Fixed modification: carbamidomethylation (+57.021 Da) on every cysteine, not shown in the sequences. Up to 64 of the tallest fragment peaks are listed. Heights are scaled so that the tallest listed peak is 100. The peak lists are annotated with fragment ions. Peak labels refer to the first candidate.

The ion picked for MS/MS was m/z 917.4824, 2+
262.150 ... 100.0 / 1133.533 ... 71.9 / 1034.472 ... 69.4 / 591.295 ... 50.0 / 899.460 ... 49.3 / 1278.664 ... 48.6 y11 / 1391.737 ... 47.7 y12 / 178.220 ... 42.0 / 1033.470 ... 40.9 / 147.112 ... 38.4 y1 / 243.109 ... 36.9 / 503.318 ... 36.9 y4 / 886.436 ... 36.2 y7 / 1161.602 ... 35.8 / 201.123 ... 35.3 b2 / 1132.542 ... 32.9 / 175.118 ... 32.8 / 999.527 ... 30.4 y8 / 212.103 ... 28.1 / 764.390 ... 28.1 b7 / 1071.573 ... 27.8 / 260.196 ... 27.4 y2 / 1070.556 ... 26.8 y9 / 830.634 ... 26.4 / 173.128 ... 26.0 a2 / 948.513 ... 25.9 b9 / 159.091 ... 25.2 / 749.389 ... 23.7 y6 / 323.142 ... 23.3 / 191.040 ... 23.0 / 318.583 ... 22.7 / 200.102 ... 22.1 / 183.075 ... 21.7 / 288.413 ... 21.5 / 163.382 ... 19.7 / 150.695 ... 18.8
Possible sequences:
#1 TVNQLAHALHMDKDLK, confident, 99%
Modified residues: none; Calculated mass: 1832.9567 Da; Backbone bonds with an ion: 10 of 15; Source protein: Mitofusin-1 (MFN1, Q8IWA4); Protein positions: 138-153; Protein's organism: Homo sapiens; Measured neutral mass: 1832.950 Da

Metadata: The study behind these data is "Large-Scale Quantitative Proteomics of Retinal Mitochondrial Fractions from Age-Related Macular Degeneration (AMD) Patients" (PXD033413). Origin (species): Homo sapiens. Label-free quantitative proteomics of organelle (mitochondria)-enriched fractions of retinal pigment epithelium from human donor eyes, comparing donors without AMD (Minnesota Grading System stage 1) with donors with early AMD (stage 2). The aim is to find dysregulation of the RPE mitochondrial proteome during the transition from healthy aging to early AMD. Sample conditions: material: retinal pigment epithelium, organelle-enriched fraction; clinical group: early AMD (Minnesota Grading System stage 2). Protease: trypsin. Source instrument: Orbitrap Fusion Lumos.